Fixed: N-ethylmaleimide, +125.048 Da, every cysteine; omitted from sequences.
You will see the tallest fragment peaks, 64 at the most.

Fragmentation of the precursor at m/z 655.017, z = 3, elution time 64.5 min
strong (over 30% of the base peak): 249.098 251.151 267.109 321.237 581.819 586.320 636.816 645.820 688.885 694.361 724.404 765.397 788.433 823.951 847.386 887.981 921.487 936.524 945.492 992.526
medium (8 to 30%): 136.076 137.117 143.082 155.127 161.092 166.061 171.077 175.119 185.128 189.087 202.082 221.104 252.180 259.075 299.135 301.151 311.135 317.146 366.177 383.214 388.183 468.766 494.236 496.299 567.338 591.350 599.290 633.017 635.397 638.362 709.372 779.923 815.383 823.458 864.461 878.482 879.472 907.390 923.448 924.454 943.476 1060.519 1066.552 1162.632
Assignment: STQAQATLGLAGVAGGSGDK(+8.01)R(+10.01)
Chance of being right: 99%
Also possible: n/a
PTMs: a heavy SILAC label on K20 and a heavy SILAC label on R21
Molecular formula: C67[13C]12H137N21[15N]6O30
Neutral mass: 1962.029 Da
Annotated peaks:
161.09: a2+
171.08: b2-H2O+
185.13: y1+
189.09: b2+
202.08: int(GGS)
299.14: b3-H2O+
301.15: int(TQA)
317.15: b3+
321.24: y2+
388.18: b4+
581.82: y13++
638.36: y14++
688.89: y15++
694.36: y7+
724.40: y16++
765.40: y8+
779.92: y17-NH3++
788.43: y17++
823.95: y18++
864.46: y9+
879.47: y19-NH3++
887.98: y19++
921.49: y10+
992.53: y11+
1162.63: y13+

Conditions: Sample from Drosophila melanogaster. Conditions of this sample: strain: S2R+; material: cells; silac mix: Hakai knockdown (heavy) vs lacZ control knockdown (light), forward. Enzymatic digestion was performed using trypsin. Peptides were fragmented with HCD and the spectra were recorded on Q Exactive Plus.